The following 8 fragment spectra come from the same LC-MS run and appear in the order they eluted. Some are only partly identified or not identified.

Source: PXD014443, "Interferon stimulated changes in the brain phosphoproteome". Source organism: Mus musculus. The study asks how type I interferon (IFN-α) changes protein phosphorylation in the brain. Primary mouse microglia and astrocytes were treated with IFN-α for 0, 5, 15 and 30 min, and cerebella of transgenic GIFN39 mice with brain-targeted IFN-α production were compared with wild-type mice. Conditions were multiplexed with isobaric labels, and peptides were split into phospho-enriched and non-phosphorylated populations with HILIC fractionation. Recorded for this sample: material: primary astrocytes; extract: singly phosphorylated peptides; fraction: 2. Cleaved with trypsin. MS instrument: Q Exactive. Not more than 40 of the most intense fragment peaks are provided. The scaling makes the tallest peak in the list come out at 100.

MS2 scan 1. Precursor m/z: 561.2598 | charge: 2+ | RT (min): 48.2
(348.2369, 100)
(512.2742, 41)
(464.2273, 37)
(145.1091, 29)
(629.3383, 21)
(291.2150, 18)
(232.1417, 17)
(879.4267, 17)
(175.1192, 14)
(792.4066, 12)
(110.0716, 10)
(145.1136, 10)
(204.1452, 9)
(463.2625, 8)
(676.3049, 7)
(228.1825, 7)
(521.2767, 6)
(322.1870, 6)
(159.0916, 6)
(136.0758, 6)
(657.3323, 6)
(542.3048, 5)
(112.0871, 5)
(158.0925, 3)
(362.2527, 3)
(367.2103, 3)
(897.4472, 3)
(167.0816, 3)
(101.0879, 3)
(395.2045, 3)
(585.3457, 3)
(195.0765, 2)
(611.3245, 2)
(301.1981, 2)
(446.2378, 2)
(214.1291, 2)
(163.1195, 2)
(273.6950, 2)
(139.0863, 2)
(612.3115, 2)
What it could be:
1) (+144.10)-SYS(+79.97)PDGK(+144.10) (secure, 99%)
Explained peaks:
m/z 291.22: y1+
m/z 348.24: y2+
m/z 463.26: y3+
m/z 232.14: b1+
m/z 395.20: b2+
m/z 446.24: y3-NH3+
m/z 542.30: y4-H2O+
m/z 629.34: y5-H3PO4+
m/z 792.41: y6-H3PO4+
m/z 464.23: b3-H3PO4+
m/z 676.30: b5-H3PO4+
m/z 204.15: a1+
m/z 367.21: a2+
m/z 512.27: parent-H3PO4++
m/z 136.08: imm Y
m/z 145.11: tag ion

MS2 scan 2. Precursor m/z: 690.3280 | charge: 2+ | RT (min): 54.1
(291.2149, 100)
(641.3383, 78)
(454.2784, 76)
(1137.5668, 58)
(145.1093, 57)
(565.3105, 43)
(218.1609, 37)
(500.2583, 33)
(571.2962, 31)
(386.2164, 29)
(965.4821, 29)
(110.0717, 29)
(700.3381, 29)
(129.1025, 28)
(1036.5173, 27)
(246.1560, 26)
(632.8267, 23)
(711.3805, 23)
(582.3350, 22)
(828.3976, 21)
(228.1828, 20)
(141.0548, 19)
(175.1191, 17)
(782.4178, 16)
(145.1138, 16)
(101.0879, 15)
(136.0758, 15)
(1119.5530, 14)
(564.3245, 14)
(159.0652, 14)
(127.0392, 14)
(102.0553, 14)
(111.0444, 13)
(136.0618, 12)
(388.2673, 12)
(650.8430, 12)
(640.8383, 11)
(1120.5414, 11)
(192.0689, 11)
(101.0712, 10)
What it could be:
1) (+144.10)-TAS(+79.97)NAEQYK(+144.10) (secure, 99%)
Explained peaks:
m/z 291.21: y1+
m/z 454.28: y2+
m/z 582.34: y3+
m/z 711.38: y4+
m/z 782.42: y5+
m/z 246.16: b1+
m/z 564.32: y3-H2O+
m/z 565.31: y3-NH3+
m/z 965.48: y7-H3PO4+
m/z 1036.52: y8-H3PO4+
m/z 386.22: b3-H3PO4+
m/z 500.26: b4-H3PO4+
m/z 571.30: b5-H3PO4+
m/z 700.34: b6-H3PO4+
m/z 828.40: b7-H3PO4+
m/z 218.16: a1+
m/z 641.34: parent-H3PO4++
m/z 101.07: imm Q
m/z 102.06: imm E
m/z 136.08: imm Y
m/z 145.11: tag ion

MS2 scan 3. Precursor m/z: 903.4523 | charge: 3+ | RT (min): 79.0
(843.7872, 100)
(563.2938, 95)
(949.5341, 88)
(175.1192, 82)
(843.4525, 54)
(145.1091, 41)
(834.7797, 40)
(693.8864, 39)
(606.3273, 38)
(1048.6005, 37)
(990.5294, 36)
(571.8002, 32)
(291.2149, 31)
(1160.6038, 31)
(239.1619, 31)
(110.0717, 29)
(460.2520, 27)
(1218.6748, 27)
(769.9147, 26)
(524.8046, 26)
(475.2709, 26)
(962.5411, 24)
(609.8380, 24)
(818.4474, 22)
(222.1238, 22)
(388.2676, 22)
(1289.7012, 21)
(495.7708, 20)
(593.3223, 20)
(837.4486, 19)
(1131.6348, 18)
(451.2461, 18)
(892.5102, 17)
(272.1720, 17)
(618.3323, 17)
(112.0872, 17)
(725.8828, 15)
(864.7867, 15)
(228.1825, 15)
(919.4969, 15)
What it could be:
1) (+144.10)-SRTESITATS(+79.97)PASM(+15.99)VGGK(+144.10)PGSFR (favoured, 80%)
2) (+144.10)-SRTESITAT(+79.97)SPASM(+15.99)VGGK(+144.10)PGSFR (outside chance, 10%)
Too few site-determining ions to place the modification firmly.
Explained peaks (first sequence):
m/z 175.12: y1+
m/z 563.29: y5+
m/z 892.51: y7+
m/z 949.53: y8+
m/z 475.27: y8++
m/z 1048.60: y9+
m/z 524.80: y9++
m/z 725.88: y13++
m/z 618.33: b4+
m/z 818.45: b6+
m/z 919.50: b7+
m/z 460.25: b7++
m/z 990.53: b8+
m/z 495.77: b8++
m/z 1131.63: y10-CH4SO+
m/z 1218.67: y11-CH4SO+
m/z 1289.70: y12-CH4SO+
m/z 693.89: y13-CH4SO++
m/z 451.25: b7-H2O++
m/z 1160.60: b10-H3PO4+
m/z 962.54: a8+
m/z 112.09: imm R-NH3
m/z 145.11: tag ion

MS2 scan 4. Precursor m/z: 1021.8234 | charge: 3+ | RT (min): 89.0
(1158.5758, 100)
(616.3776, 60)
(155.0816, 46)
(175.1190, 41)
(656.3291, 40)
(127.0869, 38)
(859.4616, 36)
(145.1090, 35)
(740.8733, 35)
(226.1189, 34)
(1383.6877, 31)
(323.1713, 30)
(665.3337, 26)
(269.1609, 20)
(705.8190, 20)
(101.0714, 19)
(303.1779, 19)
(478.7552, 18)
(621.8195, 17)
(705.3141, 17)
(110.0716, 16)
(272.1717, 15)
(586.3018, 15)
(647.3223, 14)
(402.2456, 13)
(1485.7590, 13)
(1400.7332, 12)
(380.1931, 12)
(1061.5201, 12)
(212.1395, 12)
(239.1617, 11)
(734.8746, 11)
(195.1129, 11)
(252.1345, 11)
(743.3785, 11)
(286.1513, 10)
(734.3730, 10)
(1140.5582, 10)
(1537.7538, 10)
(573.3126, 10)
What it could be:
1) (+144.10)-ISNNARSS(+79.97)GTGASVGPPQPSDQDTLVQR (uncertain, 55%)
2) (+144.10)-ISNNARS(+79.97)SGTGASVGPPQPSDQDTLVQR (outside chance, 35%)
Too few site-determining ions to place the modification firmly.
Explained peaks (first sequence):
m/z 175.12: y1+
m/z 303.18: y2+
m/z 402.25: y3+
m/z 616.38: y5+
m/z 859.46: y7+
m/z 1061.52: y9+
m/z 1158.58: y10+
m/z 1383.69: y12+
m/z 740.87: y13++
m/z 1537.75: y14+
m/z 573.31: b4+
m/z 286.15: y2-NH3+
m/z 1140.56: y10-H2O+
m/z 478.76: b8-H3PO4++
m/z 586.30: b11-H3PO4++
m/z 621.82: b12-H3PO4++
m/z 665.33: b13-H3PO4++
m/z 705.31: b13-H2O++
m/z 1485.76: b15-H3PO4+
m/z 743.38: b15-H3PO4++
m/z 127.09: internal-GP-CO
m/z 155.08: internal-GP
m/z 195.11: internal-PP
m/z 226.12: internal-PQ
m/z 252.13: internal-GPP
m/z 323.17: internal-PPQ
m/z 380.19: internal-GPPQ
m/z 101.07: imm Q
m/z 145.11: tag ion
m/z 705.82: b13-H2O++ M+1

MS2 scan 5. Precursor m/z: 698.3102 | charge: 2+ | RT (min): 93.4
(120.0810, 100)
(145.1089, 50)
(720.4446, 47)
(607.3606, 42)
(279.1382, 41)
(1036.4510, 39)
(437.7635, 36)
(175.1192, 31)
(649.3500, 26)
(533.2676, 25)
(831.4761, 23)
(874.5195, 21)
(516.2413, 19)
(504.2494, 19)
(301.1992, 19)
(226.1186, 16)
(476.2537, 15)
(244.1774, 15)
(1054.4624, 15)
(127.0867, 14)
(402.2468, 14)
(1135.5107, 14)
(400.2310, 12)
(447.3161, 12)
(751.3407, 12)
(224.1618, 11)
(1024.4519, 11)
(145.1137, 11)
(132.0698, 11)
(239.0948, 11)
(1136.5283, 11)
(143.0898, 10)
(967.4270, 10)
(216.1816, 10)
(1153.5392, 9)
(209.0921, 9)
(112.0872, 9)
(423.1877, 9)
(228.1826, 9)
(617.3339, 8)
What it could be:
1) (+144.10)-VSS(+79.97)FSMPSSSR (probable, 85%)
2) (+144.10)-VS(+79.97)SFSMPSSSR (outside chance, 10%)
Too few site-determining ions to place the modification firmly.
Explained peaks (first sequence):
m/z 175.12: y1+
m/z 533.27: y5+
m/z 751.34: y7+
m/z 244.18: b1+
m/z 516.24: y5-NH3+
m/z 967.43: y9-H3PO4+
m/z 1054.46: y10-H3PO4+
m/z 400.23: b3-H3PO4+
m/z 216.18: a1+
m/z 112.09: imm R-NH3
m/z 120.08: imm F
m/z 145.11: tag ion

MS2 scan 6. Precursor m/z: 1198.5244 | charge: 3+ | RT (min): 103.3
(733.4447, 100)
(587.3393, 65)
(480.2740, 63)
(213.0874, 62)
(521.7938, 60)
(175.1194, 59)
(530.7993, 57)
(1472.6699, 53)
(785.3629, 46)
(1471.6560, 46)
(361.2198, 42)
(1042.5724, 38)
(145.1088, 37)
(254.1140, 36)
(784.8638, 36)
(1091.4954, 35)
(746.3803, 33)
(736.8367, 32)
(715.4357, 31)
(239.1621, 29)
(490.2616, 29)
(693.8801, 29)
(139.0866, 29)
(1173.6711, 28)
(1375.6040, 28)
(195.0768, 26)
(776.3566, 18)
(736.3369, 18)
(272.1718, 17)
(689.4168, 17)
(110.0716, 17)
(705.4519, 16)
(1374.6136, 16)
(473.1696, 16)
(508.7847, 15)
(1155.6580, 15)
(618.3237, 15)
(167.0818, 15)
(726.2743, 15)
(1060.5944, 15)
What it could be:
1) (+144.10)-NTTK(+144.10)PETIPDMEDS(+79.97)PPVS(+79.97)DSEEQQESVR (probable, 85%)
Explained peaks:
m/z 175.12: y1+
m/z 361.22: y3+
m/z 490.26: y4+
m/z 618.32: y5+
m/z 746.38: y6+
m/z 1091.50: y9+
m/z 733.44: b4+
m/z 480.27: b6++
m/z 1060.59: b7+
m/z 530.80: b7++
m/z 1173.67: b8+
m/z 587.34: b8++
m/z 1374.61: y12-H3PO4+
m/z 1471.66: y13-H3PO4+
m/z 736.34: y13-H3PO4++
m/z 784.86: y14-H3PO4++
m/z 715.44: b4-H2O+
m/z 1042.57: b7-H2O+
m/z 521.79: b7-H2O++
m/z 1155.66: b8-H2O+
m/z 1375.60: b22-H3PO4++
m/z 705.45: a4+
m/z 213.09: internal-PD
m/z 473.17: internal-PDME
m/z 145.11: tag ion
m/z 785.36: y14-H3PO4++ M+1
m/z 1472.67: y13-H3PO4+ M+1

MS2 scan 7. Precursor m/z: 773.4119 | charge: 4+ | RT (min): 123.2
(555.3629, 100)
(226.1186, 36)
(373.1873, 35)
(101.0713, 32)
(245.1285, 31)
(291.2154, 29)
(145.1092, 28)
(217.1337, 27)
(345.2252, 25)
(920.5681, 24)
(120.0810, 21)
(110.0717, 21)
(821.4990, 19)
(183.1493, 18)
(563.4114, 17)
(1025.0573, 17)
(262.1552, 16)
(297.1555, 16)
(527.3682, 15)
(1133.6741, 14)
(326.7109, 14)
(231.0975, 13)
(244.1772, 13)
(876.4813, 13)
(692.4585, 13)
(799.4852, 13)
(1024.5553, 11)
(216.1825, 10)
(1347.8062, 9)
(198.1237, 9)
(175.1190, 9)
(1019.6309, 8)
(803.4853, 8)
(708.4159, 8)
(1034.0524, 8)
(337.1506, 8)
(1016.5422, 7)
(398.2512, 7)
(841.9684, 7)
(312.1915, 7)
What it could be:
1) (+144.10)-VTPLPFQPQASS(+79.97)HETLNVVEEK(+144.10)K(+144.10) (favoured, 80%)
2) (+144.10)-VTPLPFQPQAS(+79.97)SHETLNVVEEK(+144.10)K(+144.10) (outside chance, 15%)
Too few site-determining ions to place the modification firmly.
Explained peaks (first sequence):
m/z 291.22: y1+
m/z 563.41: y2+
m/z 692.46: y3+
m/z 821.50: y4+
m/z 920.57: y5+
m/z 1019.63: y6+
m/z 1133.67: y7+
m/z 1347.81: y9+
m/z 244.18: b1+
m/z 345.23: b2+
m/z 555.36: b4+
m/z 799.49: b6+
m/z 803.49: y4-H2O+
m/z 841.97: y12-H3PO4++
m/z 216.18: a1+
m/z 527.37: a4+
m/z 198.12: internal-QP-CO
m/z 217.13: internal-PF-CO
m/z 226.12: internal-QP
m/z 231.10: internal-ET
m/z 245.13: internal-PF
m/z 297.16: internal-PQA
m/z 312.19: internal-TPL
m/z 373.19: internal-PFQ
m/z 101.07: imm Q
m/z 110.07: imm H
m/z 120.08: imm F
m/z 145.11: tag ion

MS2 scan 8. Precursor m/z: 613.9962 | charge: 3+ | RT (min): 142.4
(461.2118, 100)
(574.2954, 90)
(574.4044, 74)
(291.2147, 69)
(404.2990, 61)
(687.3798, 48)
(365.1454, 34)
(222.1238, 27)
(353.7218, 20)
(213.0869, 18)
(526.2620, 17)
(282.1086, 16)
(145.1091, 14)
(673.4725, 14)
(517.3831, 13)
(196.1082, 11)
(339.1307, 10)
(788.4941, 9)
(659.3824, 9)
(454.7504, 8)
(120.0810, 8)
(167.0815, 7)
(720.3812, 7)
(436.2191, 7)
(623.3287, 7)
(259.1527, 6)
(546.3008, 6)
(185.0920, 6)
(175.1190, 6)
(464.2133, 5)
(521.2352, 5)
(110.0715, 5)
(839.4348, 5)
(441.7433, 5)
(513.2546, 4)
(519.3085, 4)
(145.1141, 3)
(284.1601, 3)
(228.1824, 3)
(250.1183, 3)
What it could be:
1) (+144.10)-NSDLLTS(+79.97)PDVGLLK(+144.10) (probable, 90%)
2) (+144.10)-NSDLLT(+79.97)SPDVGLLK(+144.10) (outside chance, 5%)
Too few site-determining ions to place the modification firmly.
Explained peaks (first sequence):
m/z 291.21: y1+
m/z 404.30: y2+
m/z 517.38: y3+
m/z 574.40: y4+
m/z 673.47: y5+
m/z 788.49: y6+
m/z 259.15: b1+
m/z 461.21: b3+
m/z 574.30: b4+
m/z 687.38: b5+
m/z 546.30: a4+
m/z 659.38: a5+
m/z 185.09: internal-PD-CO
m/z 213.09: internal-PD
m/z 145.11: tag ion